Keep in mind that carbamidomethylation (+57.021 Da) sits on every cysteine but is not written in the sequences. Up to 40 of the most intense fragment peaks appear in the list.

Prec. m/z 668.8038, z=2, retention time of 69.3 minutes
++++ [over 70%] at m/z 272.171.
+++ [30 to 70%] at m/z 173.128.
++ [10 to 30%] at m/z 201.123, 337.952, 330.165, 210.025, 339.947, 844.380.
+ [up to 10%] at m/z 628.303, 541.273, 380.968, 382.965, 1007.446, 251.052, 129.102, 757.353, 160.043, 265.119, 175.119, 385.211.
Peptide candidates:
  SLEYSESPGDPR 0.99
Theoretical neutral mass: 1335.5943 Da | Error: -0.9 ppm | From protein: ATPase AAA-type core domain-containing protein (PP_0640, Q88Q58) | Taxon: Pseudomonas putida
Fragment annotation: [(173.128, "a2"), (175.119, "y1"), (201.123, "b2"), (272.171, "y2"), (330.165, "b3"), (541.273, "y5"), (628.303, "y6"), (757.353, "y7"), (844.380, "y8"), (1007.446, "y9")]

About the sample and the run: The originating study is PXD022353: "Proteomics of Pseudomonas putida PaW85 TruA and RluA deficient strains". Sample species: Pseudomonas putida KT2440. Conditions of this sample: strain: PaW85 (KT2440 isogenic); material: whole cells; genotype: rluA deletion; medium: M9 glucose + casamino acids; time: mid-log phase. The proteins were cleaved with trypsin. What were the spectra measured on? LTQ Orbitrap XL.